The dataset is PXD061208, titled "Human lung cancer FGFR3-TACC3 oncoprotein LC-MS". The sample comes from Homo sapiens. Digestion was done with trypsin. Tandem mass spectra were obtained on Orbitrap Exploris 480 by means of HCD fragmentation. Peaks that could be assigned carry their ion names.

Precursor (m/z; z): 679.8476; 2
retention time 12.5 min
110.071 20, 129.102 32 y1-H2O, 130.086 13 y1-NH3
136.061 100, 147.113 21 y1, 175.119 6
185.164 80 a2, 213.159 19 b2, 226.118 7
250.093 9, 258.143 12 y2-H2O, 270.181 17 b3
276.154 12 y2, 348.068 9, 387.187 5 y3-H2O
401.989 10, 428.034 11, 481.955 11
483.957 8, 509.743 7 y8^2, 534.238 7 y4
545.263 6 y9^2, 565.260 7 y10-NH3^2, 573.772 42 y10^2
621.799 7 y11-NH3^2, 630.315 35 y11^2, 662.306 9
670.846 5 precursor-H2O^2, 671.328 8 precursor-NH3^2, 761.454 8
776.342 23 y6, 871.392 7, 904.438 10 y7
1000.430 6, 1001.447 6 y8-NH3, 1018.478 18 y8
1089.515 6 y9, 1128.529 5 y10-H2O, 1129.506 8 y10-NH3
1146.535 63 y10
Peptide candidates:
#1 VIGANKNQEEEK: 0.99
Formula: C56H95N17O22; Calculated monoisotopic mass: 1357.6838 Da; Error: -2.3 ppm; Intensity explained: 68%; Cleavages seen: 9 of 11; Taxon: Homo sapiens; Order not shown by the fragments: N7-Q8